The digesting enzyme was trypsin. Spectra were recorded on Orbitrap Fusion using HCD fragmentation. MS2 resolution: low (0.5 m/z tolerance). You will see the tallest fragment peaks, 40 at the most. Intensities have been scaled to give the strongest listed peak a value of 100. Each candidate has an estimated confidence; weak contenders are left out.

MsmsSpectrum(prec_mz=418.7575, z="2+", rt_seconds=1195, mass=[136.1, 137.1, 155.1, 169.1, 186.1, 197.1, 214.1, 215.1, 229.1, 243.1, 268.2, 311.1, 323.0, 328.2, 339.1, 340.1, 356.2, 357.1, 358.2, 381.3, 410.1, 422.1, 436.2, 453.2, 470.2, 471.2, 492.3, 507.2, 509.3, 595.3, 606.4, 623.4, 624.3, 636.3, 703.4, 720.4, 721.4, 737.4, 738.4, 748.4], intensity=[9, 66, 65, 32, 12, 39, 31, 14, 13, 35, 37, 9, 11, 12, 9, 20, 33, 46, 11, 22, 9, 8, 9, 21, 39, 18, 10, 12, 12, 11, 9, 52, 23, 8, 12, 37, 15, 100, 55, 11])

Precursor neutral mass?
835.500 Da. Working: subtract the proton mass 1.00728 from the m/z, then multiply by 2.

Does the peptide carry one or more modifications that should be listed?
Yes. Modification entry: a heavy SILAC label on K7.

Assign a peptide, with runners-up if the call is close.
VNNQLIK[Label:13C(6)15N(2)] - firm

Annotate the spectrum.
137.1,y1-H2O
155.1,y1
186.1,a2
197.1,b2-NH3
214.1,b2
268.2,y2
311.1,b3-NH3
328.2,b3
381.3,y3
492.3,y4-NH3
509.3,y4
606.4,y5-NH3
623.4,y5
624.3,y5 13C
737.4,y6
738.4,y6 13C